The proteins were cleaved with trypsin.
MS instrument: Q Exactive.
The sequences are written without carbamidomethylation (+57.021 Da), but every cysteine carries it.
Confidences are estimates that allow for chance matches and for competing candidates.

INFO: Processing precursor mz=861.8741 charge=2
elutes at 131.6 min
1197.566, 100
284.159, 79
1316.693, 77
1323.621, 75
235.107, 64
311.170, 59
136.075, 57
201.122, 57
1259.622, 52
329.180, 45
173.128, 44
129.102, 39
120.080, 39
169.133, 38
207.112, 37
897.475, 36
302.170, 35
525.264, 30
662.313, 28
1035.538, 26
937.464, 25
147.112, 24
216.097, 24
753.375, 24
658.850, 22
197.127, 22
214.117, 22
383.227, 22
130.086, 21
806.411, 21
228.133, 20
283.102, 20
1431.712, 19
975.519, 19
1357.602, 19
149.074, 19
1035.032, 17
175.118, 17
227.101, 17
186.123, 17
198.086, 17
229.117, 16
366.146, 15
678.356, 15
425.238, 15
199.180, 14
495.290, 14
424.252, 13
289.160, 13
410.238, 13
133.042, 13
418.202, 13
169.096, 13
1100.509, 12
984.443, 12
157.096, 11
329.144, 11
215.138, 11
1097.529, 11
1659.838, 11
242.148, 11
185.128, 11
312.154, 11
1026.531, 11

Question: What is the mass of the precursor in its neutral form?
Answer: 1721.734 Da, from (m/z − 1.00728) × 2.

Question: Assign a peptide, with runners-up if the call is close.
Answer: AYMCPYMQFIEGGR
Confidence in the match: confident, 99%

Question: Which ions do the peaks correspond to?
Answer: 120.080 (imm(F)); 133.042 (imm(C(cam))); 136.075 (imm(Y)); 175.118 (y1); 207.112 (a2); 235.107 (b2); 289.160 (y3); 366.146 (b3); 418.202 (y4); 678.356 (y6); 806.411 (y7); 1100.509 (y9); 1197.566 (y10); 1357.602 (y11)

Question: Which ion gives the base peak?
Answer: Peak m/z 1197.566 -> y10: the last 10 residues (PYMQFIEGGR), charge 1+.

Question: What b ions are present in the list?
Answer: b2 and b3.